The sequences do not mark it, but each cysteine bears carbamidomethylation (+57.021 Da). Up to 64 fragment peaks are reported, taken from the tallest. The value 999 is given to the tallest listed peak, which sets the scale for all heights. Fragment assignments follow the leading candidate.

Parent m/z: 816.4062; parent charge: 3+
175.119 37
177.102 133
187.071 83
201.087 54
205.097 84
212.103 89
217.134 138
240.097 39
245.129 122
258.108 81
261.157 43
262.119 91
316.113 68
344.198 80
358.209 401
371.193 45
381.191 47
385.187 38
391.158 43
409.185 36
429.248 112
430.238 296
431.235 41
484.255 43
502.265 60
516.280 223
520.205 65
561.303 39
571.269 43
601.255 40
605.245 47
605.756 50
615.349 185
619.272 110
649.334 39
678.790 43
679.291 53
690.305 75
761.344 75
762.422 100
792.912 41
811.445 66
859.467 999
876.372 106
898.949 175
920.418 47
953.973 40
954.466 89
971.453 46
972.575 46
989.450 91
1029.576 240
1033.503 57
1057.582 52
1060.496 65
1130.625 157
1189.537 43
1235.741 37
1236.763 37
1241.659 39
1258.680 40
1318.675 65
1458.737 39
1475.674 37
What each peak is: y8 at 859.467 | y3 at 358.209 | y8++ at 430.238 | y10 at 1029.576 | y5 at 516.280 | y6 at 615.349 | y11 at 1130.625 | int. PF-CO at 217.134 | a2 at 177.102 | int. PF at 245.129 | y4 at 429.248 | b6 at 619.272 | b9 at 876.372 | y7 at 762.422 | b10 at 989.450 | b3 at 262.119 | int. PN at 212.103 | b2 at 205.097 | int. GE at 187.071 | int. EQ at 258.108 | int. PFV at 344.198 | b7 at 690.305 | b8 at 761.344 | int. GEE at 316.113 | b5 at 520.205 | b11 at 1060.496 | int. PFVSA at 502.265 | int. AE at 201.087 | b10-H2O at 971.453 | int. EVAA at 371.193 | b4 at 391.158 | b12 at 1189.537 | y2 at 261.157 | b6-H2O at 601.255 | y12 at 1258.680 | y14 at 1458.737 | int. EQ-H2O at 240.097 | y12-NH3 at 1241.659 | b15 at 1475.674
Leading candidate: GFGEEVAADIAEQTGLPFVSAPNK
Match probability: 0.99
Not ruled out: -
Molecular formula: C109H167N27O37 | Calculated monoisotopic mass: 2446.2016 Da | Cleavages seen: 21 of 23 | Protein match: Fumarate hydratase class II (fumC, A0ABX6ELF4) | Location: 242-265 | Measured neutral mass: 2446.197 Da
Likely interfering peptide: GFGFIQPDAGGQDVFVHISAVER/3 at m/z 816.07, with y1 at 175.119 | b4 at 409.185 | y5 at 561.303 | y7 at 811.445 | y9 at 1057.582

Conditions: Source species: Methylocystis hydrogenophila. Sample details: strain: SC2; material: cells. Digestion was done with trypsin. The peptides were measured on Q Exactive.